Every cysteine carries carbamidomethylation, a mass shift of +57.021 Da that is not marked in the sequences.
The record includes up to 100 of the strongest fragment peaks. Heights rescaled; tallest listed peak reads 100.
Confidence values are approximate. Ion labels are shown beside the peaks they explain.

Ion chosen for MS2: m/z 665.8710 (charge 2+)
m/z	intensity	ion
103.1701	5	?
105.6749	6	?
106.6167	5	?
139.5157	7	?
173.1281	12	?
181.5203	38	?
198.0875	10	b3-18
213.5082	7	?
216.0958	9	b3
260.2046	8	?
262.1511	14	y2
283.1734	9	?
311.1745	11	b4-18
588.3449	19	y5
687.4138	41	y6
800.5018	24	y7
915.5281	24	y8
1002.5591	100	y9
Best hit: GASISDIVNLVSR
Match confidence: 99%
Modified residues: none | Formula: C56H99N17O20 | Mass error: +1.7 ppm | Intensity explained: 72% | Backbone bonds with an ion: 7 of 12 | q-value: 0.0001

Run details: The sample under study is from Lathyrus oleraceus. Experimental condition: material: chloroplast membrane fraction; extract: sucrose gradient membrane fraction, in-gel tryptic digest. Digestion of the proteins employed trypsin. The instrument was Orbitrap Eclipse.